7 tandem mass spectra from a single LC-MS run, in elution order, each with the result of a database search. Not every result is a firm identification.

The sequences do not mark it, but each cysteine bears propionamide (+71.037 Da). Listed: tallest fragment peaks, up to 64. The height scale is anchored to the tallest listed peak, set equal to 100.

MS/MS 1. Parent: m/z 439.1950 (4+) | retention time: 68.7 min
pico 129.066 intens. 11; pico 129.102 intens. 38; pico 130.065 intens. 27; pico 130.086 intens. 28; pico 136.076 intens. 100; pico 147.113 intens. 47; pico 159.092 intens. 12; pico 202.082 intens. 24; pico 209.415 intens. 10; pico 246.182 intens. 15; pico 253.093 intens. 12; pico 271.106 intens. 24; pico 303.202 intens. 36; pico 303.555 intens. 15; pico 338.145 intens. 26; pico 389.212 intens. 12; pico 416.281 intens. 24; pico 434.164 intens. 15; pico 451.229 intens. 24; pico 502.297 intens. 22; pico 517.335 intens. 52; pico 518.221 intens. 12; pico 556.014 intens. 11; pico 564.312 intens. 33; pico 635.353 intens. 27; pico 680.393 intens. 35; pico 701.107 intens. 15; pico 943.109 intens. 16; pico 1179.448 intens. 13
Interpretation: unknown

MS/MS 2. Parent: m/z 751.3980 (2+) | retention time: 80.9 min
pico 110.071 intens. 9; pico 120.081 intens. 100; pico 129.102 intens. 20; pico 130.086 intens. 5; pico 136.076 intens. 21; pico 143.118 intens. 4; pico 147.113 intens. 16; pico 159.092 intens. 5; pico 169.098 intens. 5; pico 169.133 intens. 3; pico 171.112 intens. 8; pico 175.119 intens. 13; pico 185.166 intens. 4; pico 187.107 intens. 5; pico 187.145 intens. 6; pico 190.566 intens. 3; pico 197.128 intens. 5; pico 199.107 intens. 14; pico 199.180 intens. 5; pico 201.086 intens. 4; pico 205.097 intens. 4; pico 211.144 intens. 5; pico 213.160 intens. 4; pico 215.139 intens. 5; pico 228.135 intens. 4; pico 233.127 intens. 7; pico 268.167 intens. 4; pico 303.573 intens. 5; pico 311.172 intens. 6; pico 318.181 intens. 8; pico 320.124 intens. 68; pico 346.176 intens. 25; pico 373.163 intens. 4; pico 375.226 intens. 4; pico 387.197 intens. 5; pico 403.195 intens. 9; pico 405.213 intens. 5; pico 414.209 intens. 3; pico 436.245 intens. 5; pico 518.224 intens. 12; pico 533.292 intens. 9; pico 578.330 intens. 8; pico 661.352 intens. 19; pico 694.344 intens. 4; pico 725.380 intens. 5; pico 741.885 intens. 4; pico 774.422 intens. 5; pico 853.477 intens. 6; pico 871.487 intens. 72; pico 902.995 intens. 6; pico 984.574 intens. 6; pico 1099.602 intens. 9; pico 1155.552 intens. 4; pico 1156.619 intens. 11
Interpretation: [Formyl]-AVFGDLPLGAGTVEK
Estimated probability: 0.90
Calculated mass: 1500.7824 Da | Precursor mass error: -0.6 ppm | Source protein: Galactose mutarotase (GALM, Q5EA79) | Stretches of unproven order: A1-V2, P7-L8, G9-A10, G11-T12, V13-E14
Explained peaks:
pico 110.071 intens. 9 <?>; pico 120.081 intens. 100 <immonium F>; pico 129.102 intens. 20 <y1-H2O>; pico 130.086 intens. 5 <y1-NH3>; pico 136.076 intens. 21 <?>; pico 143.118 intens. 4 <?>; pico 147.113 intens. 16 <y1>; pico 159.092 intens. 5 <?>; pico 169.098 intens. 5 <?>; pico 169.133 intens. 3 <?>; pico 171.112 intens. 8 <a2>; pico 175.119 intens. 13 <?>; pico 185.166 intens. 4 <?>; pico 187.107 intens. 5 <?>; pico 187.145 intens. 6 <?>; pico 190.566 intens. 3 <?>; pico 197.128 intens. 5 <?>; pico 199.107 intens. 14 <b2>; pico 199.180 intens. 5 <?>; pico 201.086 intens. 4 <?>; pico 205.097 intens. 4 <internal FG>; pico 211.144 intens. 5 <internal LP>; pico 213.160 intens. 4 <?>; pico 215.139 intens. 5 <?>; pico 228.135 intens. 4 <?>; pico 233.127 intens. 7 <?>; pico 268.167 intens. 4 <internal PLG>; pico 303.573 intens. 5 <?>; pico 311.172 intens. 6 <?>; pico 318.181 intens. 8 <a3>; pico 320.124 intens. 68 <internal FGD>; pico 346.176 intens. 25 <b3>; pico 373.163 intens. 4 <?>; pico 375.226 intens. 4 <y3>; pico 387.197 intens. 5 <?>; pico 403.195 intens. 9 <b4>; pico 405.213 intens. 5 <?>; pico 414.209 intens. 3 <?>; pico 436.245 intens. 5 <y9^2>; pico 518.224 intens. 12 <b5>; pico 533.292 intens. 9 <y5>; pico 578.330 intens. 8 <?>; pico 661.352 intens. 19 <y7>; pico 694.344 intens. 4 <?>; pico 725.380 intens. 5 <?>; pico 741.885 intens. 4 <?>; pico 774.422 intens. 5 <?>; pico 853.477 intens. 6 <y9-H2O>; pico 871.487 intens. 72 <y9>; pico 902.995 intens. 6 <?>; pico 984.574 intens. 6 <y10>; pico 1099.602 intens. 9 <y11>; pico 1155.552 intens. 4 <?>; pico 1156.619 intens. 11 <y12>

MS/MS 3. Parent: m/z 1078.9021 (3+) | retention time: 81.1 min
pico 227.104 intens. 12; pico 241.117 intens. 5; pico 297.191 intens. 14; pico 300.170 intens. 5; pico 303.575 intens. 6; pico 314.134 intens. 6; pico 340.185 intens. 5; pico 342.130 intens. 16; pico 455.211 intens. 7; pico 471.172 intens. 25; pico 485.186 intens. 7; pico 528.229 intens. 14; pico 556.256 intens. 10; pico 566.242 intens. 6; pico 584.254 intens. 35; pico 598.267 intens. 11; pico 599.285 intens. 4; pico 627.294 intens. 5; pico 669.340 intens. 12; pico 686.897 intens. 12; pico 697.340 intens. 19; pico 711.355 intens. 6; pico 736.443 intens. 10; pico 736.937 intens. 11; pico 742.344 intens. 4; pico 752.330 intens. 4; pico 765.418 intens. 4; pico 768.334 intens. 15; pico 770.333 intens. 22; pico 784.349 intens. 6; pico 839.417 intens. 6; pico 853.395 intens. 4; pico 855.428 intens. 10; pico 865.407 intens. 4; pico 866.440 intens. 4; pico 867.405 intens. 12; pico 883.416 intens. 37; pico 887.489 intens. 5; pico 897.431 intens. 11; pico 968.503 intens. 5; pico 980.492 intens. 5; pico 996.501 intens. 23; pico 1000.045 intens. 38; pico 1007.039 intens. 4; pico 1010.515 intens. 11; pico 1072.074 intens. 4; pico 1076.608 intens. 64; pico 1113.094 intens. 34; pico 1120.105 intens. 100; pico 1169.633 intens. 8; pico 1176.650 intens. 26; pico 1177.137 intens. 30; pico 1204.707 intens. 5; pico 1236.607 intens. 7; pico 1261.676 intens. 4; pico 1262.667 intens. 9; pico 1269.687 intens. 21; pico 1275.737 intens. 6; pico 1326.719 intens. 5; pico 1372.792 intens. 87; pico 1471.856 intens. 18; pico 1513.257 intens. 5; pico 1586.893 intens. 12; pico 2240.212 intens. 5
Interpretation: IPEDEIWLPE[Methyl]PESVDVPAKPITTTFLQR
Estimated probability: 0.85
Calculated mass: 3233.6860 Da | Precursor mass error: -0.5 ppm | Source protein: Amine oxidase [flavin-containing] B (MAOB, P56560) | Stretches of unproven order: I1-E3, P9-E10, P11-V14, P20-T22, T23-R28
Explained peaks:
pico 227.104 intens. 12 <internal PE>; pico 241.117 intens. 5 <internal PE[Methyl]>; pico 297.191 intens. 14 <internal PAK>; pico 300.170 intens. 5 <internal IW>; pico 303.575 intens. 6 <?>; pico 314.134 intens. 6 <internal PES>; pico 340.185 intens. 5 <b3>; pico 342.130 intens. 16 <internal PED>; pico 455.211 intens. 7 <b4>; pico 471.172 intens. 25 <internal PEDE>; pico 485.186 intens. 7 <?>; pico 528.229 intens. 14 <internal PESVD>; pico 556.256 intens. 10 <a5>; pico 566.242 intens. 6 <b5-H2O>; pico 584.254 intens. 35 <b5>; pico 598.267 intens. 11 <?>; pico 599.285 intens. 4 <?>; pico 627.294 intens. 5 <internal PESVDV>; pico 669.340 intens. 12 <a6>; pico 686.897 intens. 12 <y12^2>; pico 697.340 intens. 19 <b6>; pico 711.355 intens. 6 <?>; pico 736.443 intens. 10 <y13^2>; pico 736.937 intens. 11 <?>; pico 742.344 intens. 4 <?>; pico 752.330 intens. 4 <?>; pico 765.418 intens. 4 <y6>; pico 768.334 intens. 15 <?>; pico 770.333 intens. 22 <internal PEDEIW>; pico 784.349 intens. 6 <?>; pico 839.417 intens. 6 <?>; pico 853.395 intens. 4 <?>; pico 855.428 intens. 10 <a7>; pico 865.407 intens. 4 <b7-H2O>; pico 866.440 intens. 4 <?>; pico 867.405 intens. 12 <?>; pico 883.416 intens. 37 <b7>; pico 887.489 intens. 5 <?>; pico 897.431 intens. 11 <?>; pico 968.503 intens. 5 <a8>; pico 980.492 intens. 5 <?>; pico 996.501 intens. 23 <b8>; pico 1000.045 intens. 38 <y18^2>; pico 1007.039 intens. 4 <?>; pico 1010.515 intens. 11 <?>; pico 1072.074 intens. 4 <?>; pico 1076.608 intens. 64 <y9>; pico 1113.094 intens. 34 <?>; pico 1120.105 intens. 100 <y20^2>; pico 1169.633 intens. 8 <?>; pico 1176.650 intens. 26 <y21^2>; pico 1177.137 intens. 30 <?>; pico 1204.707 intens. 5 <y10>; pico 1236.607 intens. 7 <b10>; pico 1261.676 intens. 4 <?>; pico 1262.667 intens. 9 <?>; pico 1269.687 intens. 21 <y22^2>; pico 1275.737 intens. 6 <y11>; pico 1326.719 intens. 5 <?>; pico 1372.792 intens. 87 <y12>; pico 1471.856 intens. 18 <y13>; pico 1513.257 intens. 5 <?>; pico 1586.893 intens. 12 <y14>; pico 2240.212 intens. 5 <?>

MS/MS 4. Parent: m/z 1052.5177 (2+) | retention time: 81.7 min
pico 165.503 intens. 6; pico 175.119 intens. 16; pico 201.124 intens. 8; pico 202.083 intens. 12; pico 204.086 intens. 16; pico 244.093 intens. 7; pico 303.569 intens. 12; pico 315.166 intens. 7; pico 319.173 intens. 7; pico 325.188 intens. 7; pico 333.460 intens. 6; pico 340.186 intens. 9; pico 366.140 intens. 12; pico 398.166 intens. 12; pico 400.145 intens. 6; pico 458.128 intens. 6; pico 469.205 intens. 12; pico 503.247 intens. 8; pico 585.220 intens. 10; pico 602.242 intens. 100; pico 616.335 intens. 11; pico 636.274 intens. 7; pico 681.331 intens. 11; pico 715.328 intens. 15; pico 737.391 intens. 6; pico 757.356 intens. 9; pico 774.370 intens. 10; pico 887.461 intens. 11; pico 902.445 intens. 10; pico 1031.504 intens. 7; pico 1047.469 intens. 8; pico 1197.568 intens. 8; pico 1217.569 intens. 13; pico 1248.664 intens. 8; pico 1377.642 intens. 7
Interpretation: SNLVGM[Oxidation]GVIPLEYLPGENAD
Estimated probability: 0.90
Calculated mass: 2103.0194 Da | Precursor mass error: +0.7 ppm | Source protein: Cytoplasmic aconitate hydratase (ACO1, Q0VCU1) | Termini: one end was not made by the enzyme | Stretches of unproven order: S1-N2, V4-I9, P10-Y13, P15-D20
Explained peaks:
pico 165.503 intens. 6 <?>; pico 175.119 intens. 16 <?>; pico 201.124 intens. 8 <?>; pico 202.083 intens. 12 <b2>; pico 204.086 intens. 16 <?>; pico 244.093 intens. 7 <internal EN>; pico 303.569 intens. 12 <?>; pico 315.166 intens. 7 <b3>; pico 319.173 intens. 7 <?>; pico 325.188 intens. 7 <?>; pico 333.460 intens. 6 <?>; pico 340.186 intens. 9 <internal PLE>; pico 366.140 intens. 12 <?>; pico 398.166 intens. 12 <internal PGEN>; pico 400.145 intens. 6 <?>; pico 458.128 intens. 6 <?>; pico 469.205 intens. 12 <internal PGENA>; pico 503.247 intens. 8 <internal PLEY>; pico 585.220 intens. 10 <y6-NH3>; pico 602.242 intens. 100 <y6>; pico 616.335 intens. 11 <internal PLEYL>; pico 636.274 intens. 7 <?>; pico 681.331 intens. 11 <?>; pico 715.328 intens. 15 <y7>; pico 737.391 intens. 6 <?>; pico 757.356 intens. 9 <b8-NH3>; pico 774.370 intens. 10 <?>; pico 887.461 intens. 11 <b9>; pico 902.445 intens. 10 <?>; pico 1031.504 intens. 7 <?>; pico 1047.469 intens. 8 <?>; pico 1197.568 intens. 8 <?>; pico 1217.569 intens. 13 <y11>; pico 1248.664 intens. 8 <?>; pico 1377.642 intens. 7 <?>

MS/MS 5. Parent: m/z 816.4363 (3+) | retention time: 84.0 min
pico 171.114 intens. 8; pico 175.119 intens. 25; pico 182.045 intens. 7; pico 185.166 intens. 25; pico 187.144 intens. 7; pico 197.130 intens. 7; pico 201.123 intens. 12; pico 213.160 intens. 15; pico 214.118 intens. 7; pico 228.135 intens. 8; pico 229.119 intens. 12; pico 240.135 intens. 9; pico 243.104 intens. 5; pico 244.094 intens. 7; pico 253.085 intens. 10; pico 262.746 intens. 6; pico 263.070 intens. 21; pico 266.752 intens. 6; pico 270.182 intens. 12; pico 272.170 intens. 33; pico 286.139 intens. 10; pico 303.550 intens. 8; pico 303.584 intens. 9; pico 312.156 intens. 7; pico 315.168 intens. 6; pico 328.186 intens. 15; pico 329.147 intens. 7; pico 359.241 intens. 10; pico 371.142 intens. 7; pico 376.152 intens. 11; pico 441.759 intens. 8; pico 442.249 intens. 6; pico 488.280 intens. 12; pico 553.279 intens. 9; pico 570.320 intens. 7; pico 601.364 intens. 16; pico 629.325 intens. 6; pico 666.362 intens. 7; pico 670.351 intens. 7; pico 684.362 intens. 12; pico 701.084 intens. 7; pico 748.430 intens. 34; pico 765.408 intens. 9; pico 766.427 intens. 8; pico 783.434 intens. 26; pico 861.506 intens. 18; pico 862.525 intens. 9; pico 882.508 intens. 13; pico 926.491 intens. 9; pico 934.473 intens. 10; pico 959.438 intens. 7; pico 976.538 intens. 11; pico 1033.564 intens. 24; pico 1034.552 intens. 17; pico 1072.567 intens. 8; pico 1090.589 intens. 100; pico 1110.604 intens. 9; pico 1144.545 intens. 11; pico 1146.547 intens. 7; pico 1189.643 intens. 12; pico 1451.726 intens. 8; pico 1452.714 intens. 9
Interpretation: LVGSGGVNVVIDM[Oxidation]VGGDIFLEALR at M+1
Estimated probability: 0.99
Calculated mass: 2445.2937 Da | Stretches of unproven order: L1-V2, S4-V7, A22-L23
Explained peaks:
pico 171.114 intens. 8 <?>; pico 175.119 intens. 25 <y1>; pico 182.045 intens. 7 <?>; pico 185.166 intens. 25 <a2>; pico 187.144 intens. 7 <?>; pico 197.130 intens. 7 <?>; pico 201.123 intens. 12 <internal ID-CO>; pico 213.160 intens. 15 <b2>; pico 214.118 intens. 7 <internal VN>; pico 228.135 intens. 8 <?>; pico 229.119 intens. 12 <internal ID>; pico 240.135 intens. 9 <?>; pico 243.104 intens. 5 <?>; pico 244.094 intens. 7 <?>; pico 253.085 intens. 10 <?>; pico 262.746 intens. 6 <?>; pico 263.070 intens. 21 <internal DM[Oxidation]>; pico 266.752 intens. 6 <?>; pico 270.182 intens. 12 <b3>; pico 272.170 intens. 33 <?>; pico 286.139 intens. 10 <internal GDI>; pico 303.550 intens. 8 <?>; pico 303.584 intens. 9 <?>; pico 312.156 intens. 7 <?>; pico 315.168 intens. 6 <?>; pico 328.186 intens. 15 <internal VID>; pico 329.147 intens. 7 <internal VGGD>; pico 359.241 intens. 10 <y3>; pico 371.142 intens. 7 <?>; pico 376.152 intens. 11 <internal IDM[Oxidation]>; pico 441.759 intens. 8 <?>; pico 442.249 intens. 6 <?>; pico 488.280 intens. 12 <y4>; pico 553.279 intens. 9 <?>; pico 570.320 intens. 7 <b7>; pico 601.364 intens. 16 <y5>; pico 629.325 intens. 6 <?>; pico 666.362 intens. 7 <b8-H2O>; pico 670.351 intens. 7 <?>; pico 684.362 intens. 12 <b8>; pico 701.084 intens. 7 <?>; pico 748.430 intens. 34 <y6>; pico 765.408 intens. 9 <?>; pico 766.427 intens. 8 <?>; pico 783.434 intens. 26 <b9>; pico 861.506 intens. 18 <y7>; pico 862.525 intens. 9 <?>; pico 882.508 intens. 13 <b10>; pico 926.491 intens. 9 <?>; pico 934.473 intens. 10 <?>; pico 959.438 intens. 7 <?>; pico 976.538 intens. 11 <y8>; pico 1033.564 intens. 24 <y9>; pico 1034.552 intens. 17 <?>; pico 1072.567 intens. 8 <y10-H2O>; pico 1090.589 intens. 100 <y10>; pico 1110.604 intens. 9 <b12>; pico 1144.545 intens. 11 <?>; pico 1146.547 intens. 7 <?>; pico 1189.643 intens. 12 <y11>; pico 1451.726 intens. 8 <y13>; pico 1452.714 intens. 9 <?>

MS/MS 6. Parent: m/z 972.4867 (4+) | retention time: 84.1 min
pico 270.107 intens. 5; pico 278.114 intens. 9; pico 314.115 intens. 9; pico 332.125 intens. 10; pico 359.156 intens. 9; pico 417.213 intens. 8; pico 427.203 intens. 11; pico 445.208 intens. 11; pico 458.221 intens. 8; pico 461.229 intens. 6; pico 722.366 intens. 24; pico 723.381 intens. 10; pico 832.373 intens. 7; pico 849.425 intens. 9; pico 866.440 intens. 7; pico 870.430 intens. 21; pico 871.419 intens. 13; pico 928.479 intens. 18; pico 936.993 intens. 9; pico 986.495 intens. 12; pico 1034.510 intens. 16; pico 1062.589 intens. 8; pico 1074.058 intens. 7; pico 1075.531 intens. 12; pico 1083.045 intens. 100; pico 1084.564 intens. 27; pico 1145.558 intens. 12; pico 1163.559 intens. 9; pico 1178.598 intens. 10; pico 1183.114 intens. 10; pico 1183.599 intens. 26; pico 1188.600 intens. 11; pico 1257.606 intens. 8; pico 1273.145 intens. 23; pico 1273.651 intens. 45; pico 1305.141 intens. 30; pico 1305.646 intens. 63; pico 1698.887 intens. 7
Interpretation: GTEAVGSTFLEAIPM[Oxidation]SLPPDVEFNRPFLCILYDR at M+2
Estimated probability: 0.60
Explained peaks:
pico 270.107 intens. 5 <b3-H2O>; pico 278.114 intens. 9 <?>; pico 314.115 intens. 9 <internal PM[Oxidation]S-H2O>; pico 332.125 intens. 10 <internal PM[Oxidation]S>; pico 359.156 intens. 9 <b4>; pico 417.213 intens. 8 <?>; pico 427.203 intens. 11 <?>; pico 445.208 intens. 11 <internal IPM[Oxidation]S>; pico 458.221 intens. 8 <b5>; pico 461.229 intens. 6 <?>; pico 722.366 intens. 24 <y17^3>; pico 723.381 intens. 10 <?>; pico 832.373 intens. 7 <b9-H2O>; pico 849.425 intens. 9 <?>; pico 866.440 intens. 7 <?>; pico 870.430 intens. 21 <y21^3>; pico 871.419 intens. 13 <?>; pico 928.479 intens. 18 <y14^2>; pico 936.993 intens. 9 <?>; pico 986.495 intens. 12 <?>; pico 1034.510 intens. 16 <y16^2>; pico 1062.589 intens. 8 <?>; pico 1074.058 intens. 7 <y17-H2O^2>; pico 1075.531 intens. 12 <?>; pico 1083.045 intens. 100 <y17^2>; pico 1084.564 intens. 27 <?>; pico 1145.558 intens. 12 <b12-H2O>; pico 1163.559 intens. 9 <b12>; pico 1178.598 intens. 10 <?>; pico 1183.114 intens. 10 <y19^2>; pico 1183.599 intens. 26 <?>; pico 1188.600 intens. 11 <?>; pico 1257.606 intens. 8 <?>; pico 1273.145 intens. 23 <y21-CH4SO^2>; pico 1273.651 intens. 45 <y21-CH4SO^2 iso1>; pico 1305.141 intens. 30 <y21^2>; pico 1305.646 intens. 63 <y21^2 iso1>; pico 1698.887 intens. 7 <?>

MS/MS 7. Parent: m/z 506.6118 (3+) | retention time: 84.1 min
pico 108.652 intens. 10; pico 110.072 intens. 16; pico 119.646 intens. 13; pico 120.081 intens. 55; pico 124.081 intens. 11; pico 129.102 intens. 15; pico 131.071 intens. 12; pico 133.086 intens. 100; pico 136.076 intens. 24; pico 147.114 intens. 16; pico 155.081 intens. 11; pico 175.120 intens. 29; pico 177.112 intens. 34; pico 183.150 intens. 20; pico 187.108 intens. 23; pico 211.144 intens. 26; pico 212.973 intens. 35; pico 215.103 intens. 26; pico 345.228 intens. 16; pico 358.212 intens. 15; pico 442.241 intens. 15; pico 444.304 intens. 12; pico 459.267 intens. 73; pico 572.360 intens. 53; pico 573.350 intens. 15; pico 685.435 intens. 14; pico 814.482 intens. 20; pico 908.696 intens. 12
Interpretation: VDPLFMELLNGIR at M+1
Estimated probability: 0.99
Calculated mass: 1515.8119 Da | Stretches of unproven order: V1-D2, P3-M6, G11-I12
Explained peaks:
pico 108.652 intens. 10 <?>; pico 110.072 intens. 16 <?>; pico 119.646 intens. 13 <?>; pico 120.081 intens. 55 <immonium F>; pico 124.081 intens. 11 <?>; pico 129.102 intens. 15 <?>; pico 131.071 intens. 12 <?>; pico 133.086 intens. 100 <?>; pico 136.076 intens. 24 <?>; pico 147.114 intens. 16 <?>; pico 155.081 intens. 11 <?>; pico 175.120 intens. 29 <y1>; pico 177.112 intens. 34 <?>; pico 183.150 intens. 20 <internal PL-CO>; pico 187.108 intens. 23 <a2>; pico 211.144 intens. 26 <internal PL>; pico 212.973 intens. 35 <?>; pico 215.103 intens. 26 <b2>; pico 345.228 intens. 16 <y3>; pico 358.212 intens. 15 <internal PLF>; pico 442.241 intens. 15 <y4-NH3>; pico 444.304 intens. 12 <?>; pico 459.267 intens. 73 <y4>; pico 572.360 intens. 53 <y5>; pico 573.350 intens. 15 <?>; pico 685.435 intens. 14 <y6>; pico 814.482 intens. 20 <y7>; pico 908.696 intens. 12 <?>

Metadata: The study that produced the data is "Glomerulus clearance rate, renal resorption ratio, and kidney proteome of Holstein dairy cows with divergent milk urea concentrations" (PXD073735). The sample originates from Bos taurus. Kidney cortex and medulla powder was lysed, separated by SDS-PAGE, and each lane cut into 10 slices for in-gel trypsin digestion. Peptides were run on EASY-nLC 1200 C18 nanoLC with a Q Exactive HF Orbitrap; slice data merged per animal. Sample conditions: strain: German Holstein; material: kidney cortex and medulla; medium: total mixed ration, 15% crude protein. Digestion enzyme: trypsin. MS/MS acquired on Q Exactive HF.